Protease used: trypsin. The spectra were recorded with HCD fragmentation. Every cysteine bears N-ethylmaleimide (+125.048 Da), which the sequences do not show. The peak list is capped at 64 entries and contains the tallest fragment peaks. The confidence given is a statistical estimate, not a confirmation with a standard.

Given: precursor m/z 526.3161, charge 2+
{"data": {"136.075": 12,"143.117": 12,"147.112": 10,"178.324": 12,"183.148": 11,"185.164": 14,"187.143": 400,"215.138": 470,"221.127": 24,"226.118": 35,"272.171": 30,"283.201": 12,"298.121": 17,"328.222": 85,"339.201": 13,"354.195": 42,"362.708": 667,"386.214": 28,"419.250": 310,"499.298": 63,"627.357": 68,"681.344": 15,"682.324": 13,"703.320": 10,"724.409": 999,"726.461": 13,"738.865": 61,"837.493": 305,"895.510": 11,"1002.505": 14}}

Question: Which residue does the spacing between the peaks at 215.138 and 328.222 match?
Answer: The gap equals 113.084 and corresponds to leucine or isoleucine (L/I), which has a residue mass of 113.084.

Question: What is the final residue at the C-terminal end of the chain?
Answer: Arginine, i.e. R.

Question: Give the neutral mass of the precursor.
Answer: 1050.618 Da [(m/z − 1.00728) × 2].

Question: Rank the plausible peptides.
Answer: TILPQINPR
Confidence in the match: 0.99
Other candidates: -

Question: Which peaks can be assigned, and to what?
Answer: 187.143 (a2); 215.138 (b2); 226.118 (int. PQ); 272.171 (y2); 328.222 (b3); 339.201 (int. LPQ); 354.195 (y6-NH3++); 362.708 (y6++); 386.214 (y3); 419.250 (y7++); 499.298 (y4); 627.357 (y5); 724.409 (y6); 837.493 (y7)

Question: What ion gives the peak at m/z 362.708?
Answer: m/z 362.708 is assigned as y6++, that is, the last 6 residues (PQINPR), charge 2+.

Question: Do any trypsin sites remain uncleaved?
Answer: None.

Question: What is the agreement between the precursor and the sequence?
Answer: theoretical_mz=526.3166; error=-0.9 ppm.

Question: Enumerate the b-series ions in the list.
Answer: b2 and b3.